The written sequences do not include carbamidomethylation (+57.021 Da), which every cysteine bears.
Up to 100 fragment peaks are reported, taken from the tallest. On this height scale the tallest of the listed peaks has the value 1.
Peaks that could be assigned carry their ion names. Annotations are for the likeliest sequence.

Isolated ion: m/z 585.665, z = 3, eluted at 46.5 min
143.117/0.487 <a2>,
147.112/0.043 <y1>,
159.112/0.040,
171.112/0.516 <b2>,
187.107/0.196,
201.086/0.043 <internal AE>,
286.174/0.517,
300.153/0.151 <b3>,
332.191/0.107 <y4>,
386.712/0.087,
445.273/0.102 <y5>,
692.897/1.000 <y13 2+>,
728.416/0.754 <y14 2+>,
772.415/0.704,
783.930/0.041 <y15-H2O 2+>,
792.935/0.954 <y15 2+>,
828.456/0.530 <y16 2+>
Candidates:
#1 VAEAPERPYVVVLGGAK 90%
Chemical formula: C80H131N21O23
Theoretical neutral mass: 1753.9727 Da
Order not shown by the fragments: P5-V12, G14-A16

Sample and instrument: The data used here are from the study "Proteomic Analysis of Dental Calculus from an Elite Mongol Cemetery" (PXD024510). Experimental condition: organism: Homo sapiens; material: dental calculus (archaeological); extract: SP3 protein extraction, trypsin digest. Peptides were produced with trypsin as the protease. MS used: Q Exactive.